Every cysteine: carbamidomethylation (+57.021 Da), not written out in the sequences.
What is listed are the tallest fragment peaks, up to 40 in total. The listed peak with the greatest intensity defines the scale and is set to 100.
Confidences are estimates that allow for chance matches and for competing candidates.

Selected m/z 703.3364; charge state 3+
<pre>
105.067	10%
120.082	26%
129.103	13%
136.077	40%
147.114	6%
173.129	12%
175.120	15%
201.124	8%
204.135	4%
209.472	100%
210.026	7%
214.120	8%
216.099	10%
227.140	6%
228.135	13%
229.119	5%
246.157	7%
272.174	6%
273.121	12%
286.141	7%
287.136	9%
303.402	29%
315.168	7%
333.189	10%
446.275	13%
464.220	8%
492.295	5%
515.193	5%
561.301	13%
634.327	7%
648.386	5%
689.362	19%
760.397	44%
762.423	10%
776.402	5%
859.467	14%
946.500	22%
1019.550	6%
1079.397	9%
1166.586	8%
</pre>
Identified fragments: 175.120 [y_1 +R] | 246.157 [y_2 +A] | 333.189 [y_3 +S] | 446.275 [y_4 +I] | 561.301 [y_5 +D] | 689.362 [y_6 +Q] | 760.397 [y_7 +A] | 859.467 [y_8 +V] | 946.500 [y_9 +S] | 1166.586 [y_11 +GY] | 216.099 [b_2 +SQ] | 287.136 [b_3 +A] | 515.193 [b_5-H2O] | 173.129 [int(IS-CO)] | 201.124 [int(IS)] | 229.119 [int(DI)] | 120.082 [imm(F)] | 136.077 [imm(Y)]
Shortlist:
1) SQAMDYVFGYSVAQDISAR - high
Modified residues: none | Precursor mass error: +9.2 ppm | Share of listed intensity explained: 50% | From protein: GH23390p (Dmel\CG6028, Q95SI7) | Location: 153-171 | Taxon: Drosophila melanogaster | Observed mass: 2106.987 Da | Residues whose order the peaks leave open: S1-Q2, M4-F8, G9-Y10

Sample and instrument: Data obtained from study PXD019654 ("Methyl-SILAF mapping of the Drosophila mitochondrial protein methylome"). Sample species: Drosophila melanogaster. The study maps mitochondrial protein methylation in Drosophila larvae using stable isotope labelling of amino acids in flies (methyl-SILAF) on holidic food. These runs appear to test whether folate species contribute methyl groups to proteins: larvae were fed heavy-labelled serine and total lysates were compared with a background run. The proteins were cleaved with trypsin. The data were collected using HCD fragmentation.